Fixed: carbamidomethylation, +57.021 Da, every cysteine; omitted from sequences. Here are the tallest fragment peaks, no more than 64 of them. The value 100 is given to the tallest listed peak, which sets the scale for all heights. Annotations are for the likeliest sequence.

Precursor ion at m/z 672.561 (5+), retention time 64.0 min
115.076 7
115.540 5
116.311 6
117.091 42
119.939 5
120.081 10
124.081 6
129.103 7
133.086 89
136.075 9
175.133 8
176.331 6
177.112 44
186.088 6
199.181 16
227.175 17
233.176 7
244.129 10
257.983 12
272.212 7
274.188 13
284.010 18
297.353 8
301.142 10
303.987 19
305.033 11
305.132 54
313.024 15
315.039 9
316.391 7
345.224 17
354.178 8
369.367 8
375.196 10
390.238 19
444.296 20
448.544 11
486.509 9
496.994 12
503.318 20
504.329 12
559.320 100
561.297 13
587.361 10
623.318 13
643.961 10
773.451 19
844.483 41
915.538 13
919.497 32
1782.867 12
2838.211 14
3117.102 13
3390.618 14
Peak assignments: 274.188 (y2 +VR); 345.224 (y3 +A); 444.296 (y4 +V); 559.320 (y5 +D); 773.451 (y7 +TL); 844.483 (y8 +A); 915.538 (y9 +A); 227.175 (b2 +LL); 390.238 (b3 +Y); 503.318 (b4 +L); 919.497 (b8); 199.181 (a2); 244.129 (internal-AAT); 136.075 (immonium Y)
Proposed sequence: LLYLLDGMLDGQVNSGIAATPASAAAATLDVAVR with an M+1 precursor
Est. probability: 0.90
Modifications: none | Elemental formula: C147H245N39O48S | Calculated mass: 3356.7650 Da | Share of listed intensity explained: 37% | Bond coverage: 11 of 33 | Order taken from the database: L5-M8, L9-A25, T28-L29, V33-R34

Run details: The biological source of the sample is Homo sapiens. For digestion, trypsin was used. Dissociation method: HCD.